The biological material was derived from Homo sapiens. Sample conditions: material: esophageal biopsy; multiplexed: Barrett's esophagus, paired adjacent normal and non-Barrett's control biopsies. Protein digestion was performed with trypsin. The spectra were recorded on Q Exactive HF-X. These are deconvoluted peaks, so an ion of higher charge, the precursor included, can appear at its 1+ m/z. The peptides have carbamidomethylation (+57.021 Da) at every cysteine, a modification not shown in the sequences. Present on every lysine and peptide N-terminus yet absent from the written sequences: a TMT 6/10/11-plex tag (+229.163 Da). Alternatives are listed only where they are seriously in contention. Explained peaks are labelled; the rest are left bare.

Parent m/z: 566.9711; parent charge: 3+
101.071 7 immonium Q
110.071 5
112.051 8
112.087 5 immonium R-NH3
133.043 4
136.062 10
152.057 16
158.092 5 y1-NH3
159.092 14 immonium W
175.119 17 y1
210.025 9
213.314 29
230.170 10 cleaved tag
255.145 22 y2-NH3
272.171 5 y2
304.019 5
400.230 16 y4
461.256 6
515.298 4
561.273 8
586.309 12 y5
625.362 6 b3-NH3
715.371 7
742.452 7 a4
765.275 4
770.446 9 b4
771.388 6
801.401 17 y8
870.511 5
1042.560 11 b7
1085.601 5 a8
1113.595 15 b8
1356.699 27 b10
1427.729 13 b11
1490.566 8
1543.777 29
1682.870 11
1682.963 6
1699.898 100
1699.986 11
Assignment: RQQQQSGAWGAPR - firm, 99%
Chemical formula: C69[13C]4H116N25[15N]O21; Theoretical neutral mass: 1697.8913 Da; Precursor mass error: +0.1 ppm; Cleavages seen: 8 of 12; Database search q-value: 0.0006; Protein: Leucine-rich repeat and calponin homology domain-containing protein 4 (LRCH4, O75427); Order not fixed by the main ion series: R1-Q4, S6-G7